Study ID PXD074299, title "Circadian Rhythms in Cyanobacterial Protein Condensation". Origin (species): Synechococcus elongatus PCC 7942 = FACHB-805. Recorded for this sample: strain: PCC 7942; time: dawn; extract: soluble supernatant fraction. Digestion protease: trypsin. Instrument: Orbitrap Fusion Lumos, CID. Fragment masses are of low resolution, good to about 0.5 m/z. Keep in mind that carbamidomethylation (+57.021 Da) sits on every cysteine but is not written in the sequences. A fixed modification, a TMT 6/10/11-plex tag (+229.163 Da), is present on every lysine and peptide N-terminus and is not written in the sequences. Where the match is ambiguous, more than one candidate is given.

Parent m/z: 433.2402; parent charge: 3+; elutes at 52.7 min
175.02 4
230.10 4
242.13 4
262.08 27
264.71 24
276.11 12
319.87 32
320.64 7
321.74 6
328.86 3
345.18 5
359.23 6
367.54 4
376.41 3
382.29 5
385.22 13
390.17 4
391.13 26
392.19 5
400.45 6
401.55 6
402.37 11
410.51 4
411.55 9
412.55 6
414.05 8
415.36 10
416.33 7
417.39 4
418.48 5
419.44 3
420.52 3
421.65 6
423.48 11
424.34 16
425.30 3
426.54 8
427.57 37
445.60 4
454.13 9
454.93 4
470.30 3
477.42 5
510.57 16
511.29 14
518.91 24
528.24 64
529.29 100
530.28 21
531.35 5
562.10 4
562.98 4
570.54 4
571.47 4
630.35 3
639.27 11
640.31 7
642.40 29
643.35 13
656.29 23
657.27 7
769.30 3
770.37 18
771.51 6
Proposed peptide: EAVIQHESR, 99%
Formula: C52[13C]4H93N16[15N]O18
Precursor error: -0.1 ppm
Share of listed intensity explained: 68%
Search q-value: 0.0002
Source protein: Cyclic nucleotide-binding domain (cNMP-BD) protein (Synpcc7942_0235, Q31RQ2)
Residues: 132-140
Species: Synechococcus elongatus
Measured neutral mass: 1296.699 Da
Residues the ladder does not order: A2-V3
Assigned peaks: 529.29 b3 | 528.24 y4 | 427.57 prec-18^3+ | 319.87 y5-18^2+ | 642.40 b4 | 262.08 y2 | 391.13 y3 | 264.71 y4^2+ | 518.91 b7^2+ | 656.29 y5 | 530.28 b3 13C | 770.37 b5 | 511.29 b3-18 | 643.35 b4 13C | 385.22 y6^2+ | 639.27 y5-17 | 454.13 b6^2+ | 657.27 y5 13C | 359.23 b1 | 771.51 b5 13C | 392.19 y3 13C | 175.02 y1 | 470.30 y8^2+ | 769.30 y6